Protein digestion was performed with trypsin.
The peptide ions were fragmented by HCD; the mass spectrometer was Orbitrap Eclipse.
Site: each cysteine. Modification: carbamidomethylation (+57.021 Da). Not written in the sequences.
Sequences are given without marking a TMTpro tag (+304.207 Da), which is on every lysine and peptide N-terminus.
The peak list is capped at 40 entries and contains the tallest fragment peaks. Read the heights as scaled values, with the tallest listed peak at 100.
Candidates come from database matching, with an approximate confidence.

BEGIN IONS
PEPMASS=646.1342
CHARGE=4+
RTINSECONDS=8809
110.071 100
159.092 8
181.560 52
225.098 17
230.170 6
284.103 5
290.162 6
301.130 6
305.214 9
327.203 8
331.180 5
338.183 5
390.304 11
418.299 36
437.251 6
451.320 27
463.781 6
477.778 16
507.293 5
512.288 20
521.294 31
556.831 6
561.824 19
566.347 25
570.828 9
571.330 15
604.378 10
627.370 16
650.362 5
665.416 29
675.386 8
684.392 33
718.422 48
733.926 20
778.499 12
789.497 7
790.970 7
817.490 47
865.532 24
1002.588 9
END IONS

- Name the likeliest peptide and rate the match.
  IWNVHSVLNVLHSLVDK (0.99)

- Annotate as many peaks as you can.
  110.071 (immonium H) | 159.092 (immonium W) | 225.098 (int(HS)) | 301.130 (int(WN)) | 305.214 (cleaved tag) | 327.203 (int(VLN)) | 338.183 (int(LHS)) | 390.304 (a1) | 418.299 (b1) | 437.251 (int(HSVL)) | 451.320 (y1) | 477.778 (b5²⁺) | 512.288 (b6-H2O²⁺) | 521.294 (b6²⁺) | 561.824 (b7-H2O²⁺) | 566.347 (y2) | 570.828 (b7²⁺) | 604.378 (b2) | 627.370 (b8²⁺) | 665.416 (y3) | 675.386 (b9-H2O²⁺) | 684.392 (b9²⁺) | 718.422 (b3) | 733.926 (b10²⁺) | 778.499 (y4) | 789.497 (a4) | 817.490 (b4) | 865.532 (y5) | 1002.588 (y6)

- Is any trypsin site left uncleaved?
  The peptide contains none.

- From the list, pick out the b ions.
  b1, b2, b3, b4, b5, b6, b7, b8, b9 and b10.

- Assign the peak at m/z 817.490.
  m/z 817.490 is identified as b4, representing the first 4 residues (IWNV), charge 1+.

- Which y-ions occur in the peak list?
  y1, y2, y3, y4, y5 and y6.